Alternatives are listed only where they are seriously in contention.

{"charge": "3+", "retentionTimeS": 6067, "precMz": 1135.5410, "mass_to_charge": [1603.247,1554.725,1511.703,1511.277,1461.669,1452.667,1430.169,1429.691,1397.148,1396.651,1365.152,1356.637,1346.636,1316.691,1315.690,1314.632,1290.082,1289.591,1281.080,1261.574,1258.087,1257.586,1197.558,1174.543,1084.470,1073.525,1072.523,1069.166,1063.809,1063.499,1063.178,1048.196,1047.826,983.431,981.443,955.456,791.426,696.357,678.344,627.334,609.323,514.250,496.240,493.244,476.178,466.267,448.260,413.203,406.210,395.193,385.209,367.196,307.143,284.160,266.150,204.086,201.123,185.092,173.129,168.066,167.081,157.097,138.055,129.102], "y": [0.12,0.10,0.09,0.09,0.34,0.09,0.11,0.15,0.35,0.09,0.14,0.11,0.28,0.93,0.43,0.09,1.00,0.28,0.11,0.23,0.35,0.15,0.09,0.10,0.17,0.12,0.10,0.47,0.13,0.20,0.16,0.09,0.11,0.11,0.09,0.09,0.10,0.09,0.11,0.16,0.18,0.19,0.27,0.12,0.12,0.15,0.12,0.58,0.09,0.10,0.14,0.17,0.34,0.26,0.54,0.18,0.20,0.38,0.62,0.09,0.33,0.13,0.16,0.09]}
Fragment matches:
y2 +C(cam)K	307.143
y3 +V	406.210
y4 +S	493.244
y8	983.431
y9 +T	1084.470
y10 +L	1197.558
y23++	1289.591
y25++ +TL	1396.651
b2 +SL	201.123
b4 +PS	385.209
y1-H2O	129.102
y23-CH4SO++	1257.586
y23-NH3++	1281.080
y26-NH3++	1452.667
b4-H2O	367.196
b5-H2O	466.267
b7-H2O	696.357
a2	173.129
internal PSV-H2O	266.150
internal PSV	284.160
internal PSVE	413.203
internal IC(cam)SD	476.178
internal PSVET	514.250
internal PSVETL	627.334
y23-CH4SO++ M+1	1258.087
Shortlist: {"SLPSVETLGC(pam)TSVIC(cam)SDKTGTLTTNQM(ox)SVC(cam)K": "doubtful"}

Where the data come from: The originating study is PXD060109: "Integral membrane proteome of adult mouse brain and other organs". The sample was sourced from Mus musculus. Experimental condition: genotype: wild type; material: skeletal muscle; extract: integral membrane fraction (carbonate-extracted); time: adult. Digestion enzyme: trypsin.